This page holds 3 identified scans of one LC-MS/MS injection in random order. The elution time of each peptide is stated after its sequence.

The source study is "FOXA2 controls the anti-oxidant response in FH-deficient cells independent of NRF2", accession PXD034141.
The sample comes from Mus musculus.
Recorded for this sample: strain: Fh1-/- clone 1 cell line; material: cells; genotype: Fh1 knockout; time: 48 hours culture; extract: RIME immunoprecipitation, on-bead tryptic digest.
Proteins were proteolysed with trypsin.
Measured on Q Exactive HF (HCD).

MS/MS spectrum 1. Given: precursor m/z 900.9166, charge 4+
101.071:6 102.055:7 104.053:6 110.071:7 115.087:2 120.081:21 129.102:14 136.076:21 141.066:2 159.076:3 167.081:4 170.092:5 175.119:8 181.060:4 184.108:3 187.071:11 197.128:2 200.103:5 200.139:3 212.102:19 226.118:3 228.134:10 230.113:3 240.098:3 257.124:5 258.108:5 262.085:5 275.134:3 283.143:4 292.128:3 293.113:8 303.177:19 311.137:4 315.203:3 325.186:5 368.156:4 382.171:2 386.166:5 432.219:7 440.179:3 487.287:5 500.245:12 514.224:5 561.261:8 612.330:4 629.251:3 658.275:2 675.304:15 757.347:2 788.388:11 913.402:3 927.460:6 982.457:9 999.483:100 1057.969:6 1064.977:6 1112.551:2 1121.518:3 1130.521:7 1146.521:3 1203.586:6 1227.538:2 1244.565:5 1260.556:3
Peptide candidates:
  ADAQQN[+0.9840]KFNKDQQSAFYEILNM[+15.9949]PNLNEEQR, highly likely, 90%
Interpreted peaks: imm(Q) at 101.071, imm(E) at 102.055, imm(M) at 104.053, imm(F) at 120.081, imm(Y) at 136.076, a2 at 159.076, y1 at 175.119, PN-CO internal at 184.108, b2 at 187.071, AQ internal at 200.103, LN-CO internal at 200.139, PN internal at 212.102, LN internal at 228.134, a3 at 230.113, b3-H2O at 240.098, QQ internal at 257.124, b3 at 258.108, NM[+15.9949] internal at 262.085, FY-CO internal at 283.143, YE internal at 293.113, y2 at 303.177, FY internal at 311.137, PNL internal at 325.186, b4-H2O at 368.156, b4 at 386.166, y3 at 432.219, FYE internal at 440.179, y8++ at 500.245, b5 at 514.224, y4 at 561.261, b6 at 629.251, y5-NH3 at 658.275, y5 at 675.304, b7 at 757.347, y6 at 788.388, y8-NH3 at 982.457, y8 at 999.483, b18++ at 1057.969, y9 at 1146.521, y10 at 1260.556
RT (min): 69.3

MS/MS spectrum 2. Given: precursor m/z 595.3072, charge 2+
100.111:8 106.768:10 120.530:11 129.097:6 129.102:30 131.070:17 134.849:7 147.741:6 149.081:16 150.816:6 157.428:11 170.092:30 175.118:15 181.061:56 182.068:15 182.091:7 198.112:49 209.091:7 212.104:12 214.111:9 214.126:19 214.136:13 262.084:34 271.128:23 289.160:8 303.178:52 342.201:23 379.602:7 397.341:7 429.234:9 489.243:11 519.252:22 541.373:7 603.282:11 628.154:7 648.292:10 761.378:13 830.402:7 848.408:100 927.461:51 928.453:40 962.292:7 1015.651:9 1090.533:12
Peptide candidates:
  VK[+114.0317]SLETENR, highly likely, 90%
Interpreted peaks: y1 at 175.118, y2 at 289.160, b2 at 342.201, b3 at 429.234, y4 at 519.252, y5 at 648.292, y6 at 761.378, y7-H2O at 830.402, y7 at 848.408, y8 at 1090.533
RT (min): 31.1

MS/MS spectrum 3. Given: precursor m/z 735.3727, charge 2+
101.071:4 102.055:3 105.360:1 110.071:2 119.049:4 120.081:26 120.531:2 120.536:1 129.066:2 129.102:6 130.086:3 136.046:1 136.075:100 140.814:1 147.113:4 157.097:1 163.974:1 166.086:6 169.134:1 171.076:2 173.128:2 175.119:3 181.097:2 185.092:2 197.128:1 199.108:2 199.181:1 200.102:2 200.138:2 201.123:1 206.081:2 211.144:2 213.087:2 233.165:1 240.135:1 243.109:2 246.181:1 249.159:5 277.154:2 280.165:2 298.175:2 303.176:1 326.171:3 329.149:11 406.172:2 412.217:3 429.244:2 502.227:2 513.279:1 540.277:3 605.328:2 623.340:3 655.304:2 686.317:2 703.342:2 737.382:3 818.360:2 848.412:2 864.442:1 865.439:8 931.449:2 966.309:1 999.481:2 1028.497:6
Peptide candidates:
  DPLPTVNQYLYF, almost certain, 99%
Interpreted peaks: imm(Q) at 101.071, imm(F) at 120.081, imm(Y) at 136.075, y1 at 166.086, TV-CO internal at 173.128, PT-H2O internal at 181.097, a2 at 185.092, PT internal at 199.108, TV internal at 201.123, PL internal at 211.144, b2 at 213.087, NQ internal at 243.109, YL-CO internal at 249.159, YL internal at 277.154, a3 at 298.175, b3 at 326.171, y2 at 329.149, NQY internal at 406.172, PTVN internal at 412.217, PTVNQ internal at 540.277, b6-H2O at 605.328, b6 at 623.340, PTVNQY internal at 703.342, b7 at 737.382, b8-NH3 at 848.412, b8 at 865.439, b9 at 1028.497
RT (min): 92.1